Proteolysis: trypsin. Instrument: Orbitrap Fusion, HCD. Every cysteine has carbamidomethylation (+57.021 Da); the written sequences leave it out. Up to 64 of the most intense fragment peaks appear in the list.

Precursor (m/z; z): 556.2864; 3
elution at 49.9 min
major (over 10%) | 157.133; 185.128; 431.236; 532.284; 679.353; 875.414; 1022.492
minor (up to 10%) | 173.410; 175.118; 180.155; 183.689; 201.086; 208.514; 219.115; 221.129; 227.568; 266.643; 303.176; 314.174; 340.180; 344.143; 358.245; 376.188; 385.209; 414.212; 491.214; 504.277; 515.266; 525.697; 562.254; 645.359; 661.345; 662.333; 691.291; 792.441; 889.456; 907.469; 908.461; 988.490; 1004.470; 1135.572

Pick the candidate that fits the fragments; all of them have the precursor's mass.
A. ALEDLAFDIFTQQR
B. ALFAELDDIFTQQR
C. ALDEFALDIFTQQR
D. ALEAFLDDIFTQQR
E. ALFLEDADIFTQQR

Best fit: D
The b and y ion matches total 14 for A, 15 for B, 13 for C, 17 for D and 13 for E.

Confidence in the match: 0.99
Peak identities: a(2)+ 157.133 | y(1)+ 175.118 | b(2)+ 185.128 | internal-EA 201.086 | internal-AF 219.115 | y(4)++ 266.643 | y(2)+ 303.176 | b(3)+ 314.174 | y(5)++ 340.180 | internal-LDD 344.143 | internal-FLD 376.188 | b(4)+ 385.209 | y(3)-NH3+ 414.212 | y(3)+ 431.236 | internal-FLDD 491.214 | y(4)-NH3+ 515.266 | b(5)+ 532.284 | b(6)+ 645.359 | y(5)-H2O+ 661.345 | y(5)-NH3+ 662.333 | y(5)+ 679.353 | y(6)+ 792.441 | b(8)+ 875.414 | y(7)-H2O+ 889.456 | y(7)+ 907.469 | b(9)+ 988.490 | y(8)-H2O+ 1004.470 | y(8)+ 1022.492 | b(10)+ 1135.572